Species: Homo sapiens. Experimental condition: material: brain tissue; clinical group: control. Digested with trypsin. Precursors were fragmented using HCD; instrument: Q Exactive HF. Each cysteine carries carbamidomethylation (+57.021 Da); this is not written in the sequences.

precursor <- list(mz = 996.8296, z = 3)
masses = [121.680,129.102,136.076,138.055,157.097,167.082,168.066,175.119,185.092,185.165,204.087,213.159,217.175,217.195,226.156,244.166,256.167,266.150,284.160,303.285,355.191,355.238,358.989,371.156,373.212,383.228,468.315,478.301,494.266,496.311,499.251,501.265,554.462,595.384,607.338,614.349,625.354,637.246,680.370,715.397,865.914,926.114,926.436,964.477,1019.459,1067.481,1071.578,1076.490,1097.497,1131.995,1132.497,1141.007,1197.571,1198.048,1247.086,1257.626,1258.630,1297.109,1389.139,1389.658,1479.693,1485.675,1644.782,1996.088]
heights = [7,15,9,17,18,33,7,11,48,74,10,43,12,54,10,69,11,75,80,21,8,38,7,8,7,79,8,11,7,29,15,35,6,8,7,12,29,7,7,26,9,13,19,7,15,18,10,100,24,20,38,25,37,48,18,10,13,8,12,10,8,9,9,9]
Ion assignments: 244.166 [y2], 373.212 [y3], 501.265 [y5], 614.349 [y6], 715.397 [y7], 1071.578 [y10], 1257.626 [y12], 1644.782 [y15], 1076.490 [y20 2+], 1141.007 [y21 2+], 1197.571 [y22 2+], 1247.086 [y23 2+], 926.114 [y26 3+], 213.159 [b2], 496.311 [b5], 595.384 [b6], 129.102 [y1-H2O], 226.156 [y2-H2O], 355.191 [y3-H2O], 1019.459 [y19-NH3 2+], 1067.481 [y20-H2O 2+], 1131.995 [y21-H2O 2+], 1132.497 [y21-NH3 2+], 478.301 [b5-H2O], 185.165 [a2], 468.315 [a5], 157.097 [int PS-CO], 167.082 [int PS-H2O], 185.092 [int PS], 266.150 [int PSV-H2O], 284.160 [int PSV], 371.156 [int PASN[Deamidated]], 383.228 [int PSVV], 625.354 [int PSVVIE], 1258.630 [y12 isotope]
Best candidate: VIPSVVIEPASN[Deamidated]HEEEGENEITIGAEPK
Estimated confidence: tentative, 50%
Next best: VIPSVVIEPASNHEEEGEN[Deamidated]EITIGAEPK [doubtful, 25%]
The fragments leave the site open.